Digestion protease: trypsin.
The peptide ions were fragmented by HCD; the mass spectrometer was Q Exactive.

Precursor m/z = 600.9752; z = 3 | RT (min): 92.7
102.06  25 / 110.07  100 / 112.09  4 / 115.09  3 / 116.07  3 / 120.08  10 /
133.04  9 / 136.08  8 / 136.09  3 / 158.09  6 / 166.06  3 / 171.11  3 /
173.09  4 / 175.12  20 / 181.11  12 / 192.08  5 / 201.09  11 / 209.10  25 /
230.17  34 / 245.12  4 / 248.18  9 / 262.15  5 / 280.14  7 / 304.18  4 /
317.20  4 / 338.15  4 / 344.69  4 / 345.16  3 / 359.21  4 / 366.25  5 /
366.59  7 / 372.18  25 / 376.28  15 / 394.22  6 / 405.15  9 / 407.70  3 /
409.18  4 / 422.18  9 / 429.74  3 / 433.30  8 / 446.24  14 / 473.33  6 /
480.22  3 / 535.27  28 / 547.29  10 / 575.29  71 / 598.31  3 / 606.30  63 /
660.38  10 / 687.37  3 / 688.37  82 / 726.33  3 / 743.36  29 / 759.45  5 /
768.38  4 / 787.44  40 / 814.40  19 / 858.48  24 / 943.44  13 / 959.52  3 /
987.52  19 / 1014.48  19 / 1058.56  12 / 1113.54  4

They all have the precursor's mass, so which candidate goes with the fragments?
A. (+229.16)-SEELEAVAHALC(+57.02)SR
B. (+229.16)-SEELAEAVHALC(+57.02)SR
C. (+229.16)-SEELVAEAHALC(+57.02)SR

(C)
Matched b and y fragment ions: 17 for A, 14 for B and 21 for C.

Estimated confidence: high
What each peak is: H immonium at 110.07, b4 at 688.37, b3 at 575.29, y5 at 606.30, b5 at 787.44, intact tag at 230.17, y6 at 743.36, y4 at 535.27, y6²⁺ at 372.18, AH internal at 209.10, E immonium at 102.06, b6 at 858.48, y1 at 175.12, y7 at 814.40, b7 at 987.52, y9 at 1014.48, b2 at 446.24, y8 at 943.44, b8 at 1058.56, AH-CO internal at 181.11, AE internal at 201.09, a4 at 660.38, a3 at 547.29, y3 at 422.18, C(cam) immonium at 133.04, y3-NH3 at 405.15, AHA internal at 280.14, y1-NH3 at 158.09, y2 at 262.15, a5 at 759.45, AE-CO internal at 173.09, AEAH internal at 409.18, R-NH3 immonium at 112.09, y10 at 1113.54, EAH internal at 338.15, b1 at 317.20, y2-NH3 at 245.12, y7²⁺ at 407.70, y6-NH3 at 726.33, VA internal at 171.11, a7 at 959.52, ALC(+57.02) internal at 345.16, b9²⁺ at 598.31